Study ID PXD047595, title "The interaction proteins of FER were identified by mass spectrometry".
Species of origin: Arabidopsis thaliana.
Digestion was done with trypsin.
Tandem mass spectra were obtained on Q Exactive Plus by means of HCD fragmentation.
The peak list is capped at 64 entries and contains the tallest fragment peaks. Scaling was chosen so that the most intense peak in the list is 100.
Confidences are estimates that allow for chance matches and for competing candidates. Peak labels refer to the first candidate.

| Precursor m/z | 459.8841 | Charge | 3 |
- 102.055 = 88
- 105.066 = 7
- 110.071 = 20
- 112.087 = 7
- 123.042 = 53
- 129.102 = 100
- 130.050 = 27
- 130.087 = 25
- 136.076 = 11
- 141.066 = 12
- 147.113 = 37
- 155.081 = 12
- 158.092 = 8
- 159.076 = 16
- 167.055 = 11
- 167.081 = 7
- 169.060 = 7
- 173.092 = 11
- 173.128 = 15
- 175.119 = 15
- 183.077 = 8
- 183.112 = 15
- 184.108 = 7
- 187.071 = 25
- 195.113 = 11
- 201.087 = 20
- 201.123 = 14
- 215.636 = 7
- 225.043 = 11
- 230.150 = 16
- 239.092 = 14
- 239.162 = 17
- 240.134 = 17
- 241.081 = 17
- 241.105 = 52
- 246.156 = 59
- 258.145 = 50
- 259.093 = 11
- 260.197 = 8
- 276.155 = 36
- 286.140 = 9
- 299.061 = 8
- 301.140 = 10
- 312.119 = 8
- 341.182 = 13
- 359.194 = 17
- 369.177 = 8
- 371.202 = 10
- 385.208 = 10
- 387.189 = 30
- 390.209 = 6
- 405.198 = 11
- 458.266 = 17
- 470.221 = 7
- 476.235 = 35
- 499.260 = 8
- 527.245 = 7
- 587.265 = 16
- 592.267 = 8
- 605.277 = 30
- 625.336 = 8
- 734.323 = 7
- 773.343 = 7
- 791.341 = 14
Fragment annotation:
102.055 → immonium E
129.102 → y1-H2O
130.087 → y1-NH3
147.113 → y1
230.150 → b2
258.145 → y2-H2O
276.155 → y2
286.140 → int VEG
341.182 → b3-H2O
359.194 → b3
387.189 → b7^2
405.198 → y3
476.235 → y4
587.265 → y5-H2O
605.277 → y5
734.323 → y6
791.341 → y7
Best match: TKEVEGEEAEEK 99%
Elemental formula: C56H92N14O26
Monoisotopic mass: 1376.6307 Da
Precursor error: -0.2 ppm
Matched intensity: 44%
Backbone bonds with an ion: 9 of 11
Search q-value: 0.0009
Residues whose order the peaks leave open: T1-K2, V4-E5